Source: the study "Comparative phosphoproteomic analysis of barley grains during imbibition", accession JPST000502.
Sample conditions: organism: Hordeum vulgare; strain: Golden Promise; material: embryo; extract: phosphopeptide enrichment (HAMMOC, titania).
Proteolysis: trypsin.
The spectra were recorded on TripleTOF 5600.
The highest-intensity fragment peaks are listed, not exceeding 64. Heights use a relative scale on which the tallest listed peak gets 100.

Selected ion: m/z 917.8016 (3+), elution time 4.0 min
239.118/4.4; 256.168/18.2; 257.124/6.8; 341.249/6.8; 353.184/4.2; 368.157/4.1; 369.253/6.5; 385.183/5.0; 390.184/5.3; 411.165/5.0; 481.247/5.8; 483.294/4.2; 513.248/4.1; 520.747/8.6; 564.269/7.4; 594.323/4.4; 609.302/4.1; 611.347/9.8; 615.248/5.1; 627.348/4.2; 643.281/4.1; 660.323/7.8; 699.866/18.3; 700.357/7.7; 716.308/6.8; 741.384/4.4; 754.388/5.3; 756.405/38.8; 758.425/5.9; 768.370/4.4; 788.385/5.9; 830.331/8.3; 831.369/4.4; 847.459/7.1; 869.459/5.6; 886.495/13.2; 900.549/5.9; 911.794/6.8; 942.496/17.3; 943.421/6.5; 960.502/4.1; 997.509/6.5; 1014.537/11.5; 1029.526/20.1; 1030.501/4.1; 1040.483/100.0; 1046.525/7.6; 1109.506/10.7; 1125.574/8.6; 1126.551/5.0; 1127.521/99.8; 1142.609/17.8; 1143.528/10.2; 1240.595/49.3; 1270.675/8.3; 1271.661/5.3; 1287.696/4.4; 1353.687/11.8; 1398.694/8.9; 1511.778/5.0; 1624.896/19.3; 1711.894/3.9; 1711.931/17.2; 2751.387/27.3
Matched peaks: 256.168 = b3, 257.124 = int(QQ), 369.253 = b4, 385.183 = int(QQQ), 411.165 = y3, 483.294 = b5, 513.248 = int(QQQQ), 520.747 = y9(2+), 564.269 = y10(2+), 594.323 = b6-NH3, 611.347 = b6, 615.248 = y5, 716.308 = y6, 741.384 = y13(2+), 756.405 = y14-H3PO4(2+), 758.425 = b7, 830.331 = y7, 869.459 = b8-NH3, 886.495 = b8, 911.794 = precursor-H2O(3+), 942.496 = y9-H3PO4, 943.421 = y8, 997.509 = y17(2+), 1014.537 = b9, 1029.526 = y10-H3PO4, 1040.483 = y9, 1109.506 = y10-H2O, 1125.574 = b10-NH3, 1126.551 = y19-NH3(2+), 1127.521 = y10, 1142.609 = b10, 1240.595 = y11, 1270.675 = b11, 1353.687 = y12, 1398.694 = b12, 1511.778 = b13, 1624.896 = b14, 1711.894 = b15, 2751.387 = precursor
Matches:
- AAILNQFQQQQQLLSPINTGFS[Phospho]PK (99%)
Theoretical neutral mass: 2750.3793 Da
Mass error: +1.3 ppm
Stretches of unproven order: A1-I3, G20-F21, S22-K24